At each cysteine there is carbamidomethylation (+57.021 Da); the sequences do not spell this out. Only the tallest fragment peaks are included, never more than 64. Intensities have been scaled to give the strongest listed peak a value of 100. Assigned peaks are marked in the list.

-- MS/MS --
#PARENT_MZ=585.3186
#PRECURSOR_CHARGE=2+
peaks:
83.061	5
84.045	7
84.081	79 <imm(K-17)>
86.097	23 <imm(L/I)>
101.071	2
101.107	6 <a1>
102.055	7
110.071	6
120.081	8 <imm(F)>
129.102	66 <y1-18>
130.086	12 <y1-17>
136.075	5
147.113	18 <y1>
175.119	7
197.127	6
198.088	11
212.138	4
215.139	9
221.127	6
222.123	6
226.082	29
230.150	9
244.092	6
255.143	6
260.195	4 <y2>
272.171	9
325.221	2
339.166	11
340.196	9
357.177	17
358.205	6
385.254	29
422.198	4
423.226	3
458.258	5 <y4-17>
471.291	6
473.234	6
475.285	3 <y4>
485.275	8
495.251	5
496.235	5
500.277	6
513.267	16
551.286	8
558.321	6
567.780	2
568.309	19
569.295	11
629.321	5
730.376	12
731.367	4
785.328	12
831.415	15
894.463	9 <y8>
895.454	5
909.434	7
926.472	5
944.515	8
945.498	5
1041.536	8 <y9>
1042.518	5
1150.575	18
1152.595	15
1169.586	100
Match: KFNGTFNTLK
Conf.: 0.90
Next best: -
Modifications: none; Precursor mass error: -1.2 ppm; Explained intensity: 31%; Protein's organism: Nematostella vectensis

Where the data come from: The biological material was derived from Nematostella vectensis. enzyme=trypsin. Instrument for these spectra: Q Exactive. Note that fragments of known charge are reported as if singly charged.